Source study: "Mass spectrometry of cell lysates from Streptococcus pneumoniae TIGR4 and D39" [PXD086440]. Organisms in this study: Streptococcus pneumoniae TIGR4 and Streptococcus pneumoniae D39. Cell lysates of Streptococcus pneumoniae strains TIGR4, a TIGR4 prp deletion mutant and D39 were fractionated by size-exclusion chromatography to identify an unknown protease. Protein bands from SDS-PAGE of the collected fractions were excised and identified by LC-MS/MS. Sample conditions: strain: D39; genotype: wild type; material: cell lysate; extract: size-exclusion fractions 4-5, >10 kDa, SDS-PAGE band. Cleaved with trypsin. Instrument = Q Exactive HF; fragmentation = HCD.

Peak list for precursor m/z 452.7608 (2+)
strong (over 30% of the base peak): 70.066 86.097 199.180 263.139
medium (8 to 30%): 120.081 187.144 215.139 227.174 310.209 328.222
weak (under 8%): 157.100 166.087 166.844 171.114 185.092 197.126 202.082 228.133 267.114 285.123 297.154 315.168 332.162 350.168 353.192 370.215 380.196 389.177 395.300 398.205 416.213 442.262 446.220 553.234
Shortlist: {"LITLGGSPF": 0.98}
Chemical formula: C43H69N9O12
Calculated monoisotopic mass: 903.5066 Da
Precursor mass error: +0.5 ppm
Backbone bonds with an ion: 5 of 8
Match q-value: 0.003
Source protein: Non-heme iron-containing ferritin (SPD_1402, A0A0H2ZMB7)
Residues: 81-89
Organism: Streptococcus pneumoniae
Peak labels: immonium P 70.066, immonium L/I 86.097, immonium F 120.081, y1 166.087, int. LG 171.114, int. SP 185.092, int. IT-CO 187.144, int. IT-H2O 197.126, a2 199.180, int. GGS 202.082, int. IT 215.139, b2 227.174, int. LGG 228.133, y2 263.139, b3-H2O 310.209, b3 328.222, y3-H2O 332.162, y3 350.168, y4-H2O 389.177